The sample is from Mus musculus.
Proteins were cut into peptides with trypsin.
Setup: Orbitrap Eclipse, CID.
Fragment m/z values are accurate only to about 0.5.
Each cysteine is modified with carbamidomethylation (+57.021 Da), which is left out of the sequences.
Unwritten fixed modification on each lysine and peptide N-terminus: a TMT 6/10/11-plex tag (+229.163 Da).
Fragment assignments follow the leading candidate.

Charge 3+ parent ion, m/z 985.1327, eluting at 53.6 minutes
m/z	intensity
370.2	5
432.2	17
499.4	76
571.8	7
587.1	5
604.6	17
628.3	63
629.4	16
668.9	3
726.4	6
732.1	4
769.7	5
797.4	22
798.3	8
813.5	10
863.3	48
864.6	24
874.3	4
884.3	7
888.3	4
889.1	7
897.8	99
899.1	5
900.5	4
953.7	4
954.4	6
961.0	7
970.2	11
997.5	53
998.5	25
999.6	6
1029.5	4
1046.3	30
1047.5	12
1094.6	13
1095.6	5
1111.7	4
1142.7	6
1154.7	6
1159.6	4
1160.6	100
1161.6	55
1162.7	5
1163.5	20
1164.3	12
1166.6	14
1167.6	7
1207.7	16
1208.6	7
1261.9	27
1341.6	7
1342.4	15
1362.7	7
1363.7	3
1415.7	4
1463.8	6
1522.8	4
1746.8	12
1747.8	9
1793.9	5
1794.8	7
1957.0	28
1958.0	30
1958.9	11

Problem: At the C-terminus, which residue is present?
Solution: Arginine, written R.

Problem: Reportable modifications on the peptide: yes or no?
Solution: No, none to report.

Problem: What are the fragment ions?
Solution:
432.2: y3
499.4: y9 2+
604.6: y11 2+
628.3: y5
629.4: y5 isotope
668.9: y12 2+
726.4: y13 2+
813.5: y7
863.3: b6
897.8: y17 2+
900.5: y8
970.2: b17-H2O 2+
997.5: y9
998.5: y9 isotope
1029.5: b8-H2O
1046.3: y20 2+
1111.7: y21 2+
1142.7: b9-H2O
1154.7: b21-H2O 2+
1160.6: b9
1161.6: b9 isotope
1163.5: b21 2+
1207.7: y11
1208.6: y11 isotope
1261.9: b23 2+
1341.6: b24 2+
1415.7: b12
1746.8: b15
1747.8: b15 isotope
1793.9: y17
1794.8: y17 isotope
1957.0: b17
1958.0: b17 isotope

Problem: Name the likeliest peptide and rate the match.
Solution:
#1 GDSQDMPSLPGTSDEPIPSGQPVCPR	99%

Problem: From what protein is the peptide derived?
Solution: Germ cell nuclear acidic protein (Gcna, A0A1D9BZF0), residues 447 to 472.

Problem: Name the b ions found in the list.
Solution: b6, b9, b12, b15, b17, b21, b23 and b24.

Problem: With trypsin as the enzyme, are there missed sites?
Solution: None present.